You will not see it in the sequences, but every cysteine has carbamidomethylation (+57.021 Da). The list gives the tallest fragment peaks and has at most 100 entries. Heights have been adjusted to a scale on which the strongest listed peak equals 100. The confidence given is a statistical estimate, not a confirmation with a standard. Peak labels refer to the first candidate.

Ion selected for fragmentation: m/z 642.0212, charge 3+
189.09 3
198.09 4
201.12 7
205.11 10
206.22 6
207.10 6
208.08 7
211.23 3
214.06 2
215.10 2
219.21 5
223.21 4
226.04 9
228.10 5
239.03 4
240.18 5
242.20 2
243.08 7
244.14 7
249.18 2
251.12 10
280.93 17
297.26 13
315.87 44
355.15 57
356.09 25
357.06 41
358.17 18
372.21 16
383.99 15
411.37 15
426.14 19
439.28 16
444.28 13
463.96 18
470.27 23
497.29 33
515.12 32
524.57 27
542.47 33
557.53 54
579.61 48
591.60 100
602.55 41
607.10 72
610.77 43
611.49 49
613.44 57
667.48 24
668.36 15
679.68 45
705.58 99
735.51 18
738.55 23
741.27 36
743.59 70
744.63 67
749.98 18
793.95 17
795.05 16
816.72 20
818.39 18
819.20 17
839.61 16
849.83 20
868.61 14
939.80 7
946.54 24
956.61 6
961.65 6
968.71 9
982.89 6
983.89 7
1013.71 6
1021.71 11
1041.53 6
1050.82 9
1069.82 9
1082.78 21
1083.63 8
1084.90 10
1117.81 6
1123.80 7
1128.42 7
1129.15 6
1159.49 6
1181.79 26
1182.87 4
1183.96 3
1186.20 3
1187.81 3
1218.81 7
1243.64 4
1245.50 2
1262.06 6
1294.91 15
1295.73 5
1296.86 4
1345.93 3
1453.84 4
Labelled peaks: 315.87 y(6)++, 743.59 y(7) +I, 956.61 y(9) +NV, 705.58 y(13)++, 444.28 b(5), 515.12 b(6) +A, 968.71 b(10), 1082.78 b(11) +N, 1181.79 b(12) +V, 591.60 b(12)++, 1294.91 b(13) +I, 226.04 b(3)-H2O, 426.14 b(5)-H2O, 497.29 b(6)-H2O, 372.21 y(3)-NH3 or y(7)++, 741.27 y(14)++ or b(8), 1083.63 b(11) 13C, 1182.87 b(12) 13C
Putative peptide: TAASLAPEVQNVIPSGLTR (confident, 99%)
Intensity explained: 30%; Bond coverage: 6 of 18; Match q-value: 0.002; Neutral mass: 1923.042 Da; Termini: one end was not made by the enzyme; Residues the ladder does not order: T1-L5, P7-Q10, P14-R19

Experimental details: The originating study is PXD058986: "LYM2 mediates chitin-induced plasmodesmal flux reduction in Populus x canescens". Species: Populus tremula x Populus alba. Sample conditions: strain: INRA 717-1B4; material: leaf; extract: chitin bead affinity pull-down, SDS-PAGE gel slice in-gel tryptic digest. Enzymatic digestion was performed using trypsin. The mass spectrometer was LTQ Orbitrap Velos. MS2 resolution: low (0.5 m/z tolerance).